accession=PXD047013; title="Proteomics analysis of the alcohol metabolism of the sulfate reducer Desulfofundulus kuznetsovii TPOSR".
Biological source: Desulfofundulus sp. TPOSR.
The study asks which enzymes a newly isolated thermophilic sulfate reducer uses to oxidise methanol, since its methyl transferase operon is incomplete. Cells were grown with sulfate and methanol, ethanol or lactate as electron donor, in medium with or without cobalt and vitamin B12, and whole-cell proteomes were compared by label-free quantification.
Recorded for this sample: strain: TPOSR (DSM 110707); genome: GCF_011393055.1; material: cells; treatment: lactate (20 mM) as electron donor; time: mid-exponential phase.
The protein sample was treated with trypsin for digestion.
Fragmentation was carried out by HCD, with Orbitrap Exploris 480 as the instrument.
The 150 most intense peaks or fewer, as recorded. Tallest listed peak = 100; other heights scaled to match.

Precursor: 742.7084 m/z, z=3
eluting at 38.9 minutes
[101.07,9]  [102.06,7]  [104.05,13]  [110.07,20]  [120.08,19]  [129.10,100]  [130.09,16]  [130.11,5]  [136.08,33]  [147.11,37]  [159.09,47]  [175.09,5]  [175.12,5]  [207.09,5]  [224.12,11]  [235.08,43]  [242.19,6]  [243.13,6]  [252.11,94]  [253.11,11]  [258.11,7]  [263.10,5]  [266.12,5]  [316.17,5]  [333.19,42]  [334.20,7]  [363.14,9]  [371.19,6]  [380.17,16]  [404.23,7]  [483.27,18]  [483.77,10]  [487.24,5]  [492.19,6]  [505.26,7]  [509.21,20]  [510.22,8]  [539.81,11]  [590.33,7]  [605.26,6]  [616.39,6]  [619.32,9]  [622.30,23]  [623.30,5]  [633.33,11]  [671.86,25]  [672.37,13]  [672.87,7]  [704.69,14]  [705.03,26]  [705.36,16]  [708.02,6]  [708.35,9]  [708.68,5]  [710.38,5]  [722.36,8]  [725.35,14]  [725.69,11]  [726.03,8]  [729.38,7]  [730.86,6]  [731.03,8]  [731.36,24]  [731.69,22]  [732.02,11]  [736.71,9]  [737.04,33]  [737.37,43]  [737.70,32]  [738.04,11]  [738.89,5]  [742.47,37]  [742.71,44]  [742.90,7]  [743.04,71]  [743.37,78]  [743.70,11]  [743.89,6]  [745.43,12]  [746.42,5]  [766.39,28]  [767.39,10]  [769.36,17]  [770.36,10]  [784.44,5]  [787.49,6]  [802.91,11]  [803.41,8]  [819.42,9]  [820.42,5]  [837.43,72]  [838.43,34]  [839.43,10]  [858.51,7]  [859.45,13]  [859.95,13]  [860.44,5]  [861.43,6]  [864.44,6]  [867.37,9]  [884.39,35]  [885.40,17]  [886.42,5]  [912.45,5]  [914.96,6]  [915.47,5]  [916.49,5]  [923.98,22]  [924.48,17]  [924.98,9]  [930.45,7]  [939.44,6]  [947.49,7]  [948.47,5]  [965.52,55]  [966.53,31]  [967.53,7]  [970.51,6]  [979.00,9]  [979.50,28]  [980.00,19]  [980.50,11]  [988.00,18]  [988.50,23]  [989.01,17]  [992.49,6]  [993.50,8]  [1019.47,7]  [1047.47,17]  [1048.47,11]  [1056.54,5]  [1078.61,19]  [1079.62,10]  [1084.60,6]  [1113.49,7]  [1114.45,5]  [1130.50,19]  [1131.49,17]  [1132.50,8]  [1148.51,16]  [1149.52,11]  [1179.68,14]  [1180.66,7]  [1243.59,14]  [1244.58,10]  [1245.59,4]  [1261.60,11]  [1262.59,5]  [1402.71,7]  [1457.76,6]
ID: NHQELFDYTIKAFNTAWK
Probability: 99%
Modified residues: none
Elemental formula: C104H148N26O29
Precursor error: +5.8 ppm
Share of listed intensity explained: 83%
Bond coverage: 17 of 17
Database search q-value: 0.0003
Observed mass: 2225.103 Da
Termini: one end was not made by the enzyme
Identified fragments: 101.07 [imm Q], 102.06 [imm E], 110.07 [imm H], 120.08 [imm F], 129.10 [y1-H2O], 130.09 [y1-NH3], 130.11 [y1-H2O iso1], 136.08 [imm Y], 147.11 [y1], 159.09 [imm W], 224.12 [a2], 235.08 [b2-NH3], 242.19 [int. IK], 243.13 [int. EL], 252.11 [b2], 253.11 [b2 iso1], 258.11 [int. QE], 263.10 [int. FD], 266.12 [int. HQ], 316.17 [y2-NH3], 333.19 [y2], 334.20 [y2 iso1], 363.14 [b3-NH3], 371.19 [int. QEL], 380.17 [b3], 404.23 [y3], 483.27 [y8++], 483.77 [y8++ iso1], 492.19 [b4-NH3], 509.21 [b4], 510.22 [b4 iso1], 539.81 [y9++], 590.33 [y10++], 605.26 [b5-NH3], 619.32 [y5], 622.30 [b5], 623.30 [b5 iso1], 671.86 [y11++], 672.37 [y11++ iso1], 672.87 [y11++ iso2], 704.69 [y17+++], 705.03 [y17+++ iso1], 705.36 [y17+++ iso2], 722.36 [b12-NH3++], 729.38 [y12++], 730.86 [b12++], 736.71 [parent-H2O+++], 737.04 [parent-NH3+++], 737.37 [parent-NH3+++ iso1], 737.70 [parent-NH3+++ iso2], 738.04 [parent-NH3+++ iso3], 742.71 [parent+++], 743.04 [parent+++ iso1], 743.37 [parent+++ iso2], 766.39 [y6], 767.39 [y6 iso1], 769.36 [b6], 770.36 [b6 iso1], 802.91 [y13++], 803.41 [y13++ iso1], 819.42 [y7-H2O], 820.42 [y7-H2O iso1], 837.43 [y7], 838.43 [y7 iso1], 839.43 [y7 iso2], 859.45 [y14++], 859.95 [y14++ iso1], 861.43 [b14++], 867.37 [b7-NH3], 884.39 [b7], 885.40 [b7 iso1], 914.96 [y15-H2O++], 915.47 [y15-H2O++ iso1], 923.98 [y15++], 924.48 [y15++ iso1], 924.98 [y15++ iso2], 965.52 [y8], 966.53 [y8 iso1], 967.53 [y8 iso2], 979.00 [y16-H2O++], 979.50 [y16-NH3++], 980.00 [y16-NH3++ iso1], 980.50 [y16-NH3++ iso2], 988.00 [y16++], 988.50 [y16++ iso1], 989.01 [y16++ iso2], 1019.47 [a8], 1047.47 [b8], 1048.47 [b8 iso1], 1056.54 [y17++], 1078.61 [y9], 1079.62 [y9 iso1], 1130.50 [b9-H2O], 1131.49 [b9-H2O iso1], 1132.50 [b9-H2O iso2], 1148.51 [b9], 1149.52 [b9 iso1], 1179.68 [y10], 1243.59 [b10-H2O], 1244.58 [b10-H2O iso1], 1245.59 [b10-H2O iso2], 1261.60 [b10], 1457.76 [y12]